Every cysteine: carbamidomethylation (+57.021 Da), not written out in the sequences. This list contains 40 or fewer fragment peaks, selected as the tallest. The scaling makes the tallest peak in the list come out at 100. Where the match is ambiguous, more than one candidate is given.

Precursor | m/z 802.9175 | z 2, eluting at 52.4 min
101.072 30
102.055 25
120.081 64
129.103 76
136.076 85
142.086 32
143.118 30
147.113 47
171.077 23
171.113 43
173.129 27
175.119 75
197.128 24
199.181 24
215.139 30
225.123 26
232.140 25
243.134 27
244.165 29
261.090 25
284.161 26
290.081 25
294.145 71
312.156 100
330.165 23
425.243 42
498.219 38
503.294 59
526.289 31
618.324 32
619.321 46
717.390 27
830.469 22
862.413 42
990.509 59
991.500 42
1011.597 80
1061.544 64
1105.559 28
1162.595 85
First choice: [+42.0106]-VTSLTACLVDQSLR
Match probability: 99%
PTMs: acetylation on the N-terminus
Chemical formula: C67H117N19O24S
Monoisotopic mass: 1603.8240 Da
Error: -2.2 ppm
Bonds covered: 11 of 13
Source protein: Thy-1 membrane glycoprotein (THY1, P04216)
Protein positions: 22-35
Protein's organism: Homo sapiens
Observed mass: 1603.820 Da
Residues whose order the peaks leave open: Q11-L13
Explained peaks: 175.119 y1, 503.294 y4, 618.324 y5, 717.390 y6, 830.469 y7, 990.509 y8, 1061.544 y9, 1162.595 y10, 142.086 b1, 243.134 b2, 330.165 b3, 225.123 b2-H2O, 312.156 b3-H2O, 425.243 b4-H2O, 526.289 b5-H2O, 215.139 a2, 101.072 Q immonium

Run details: Species of origin: Homo sapiens. Recorded for this sample: run type: fraction series; material: post-mortem brain tissue; clinical group: dementia; fraction: ERLIC fraction 06. Enzymatic digestion was performed using trypsin. Fragmentation was carried out by HCD.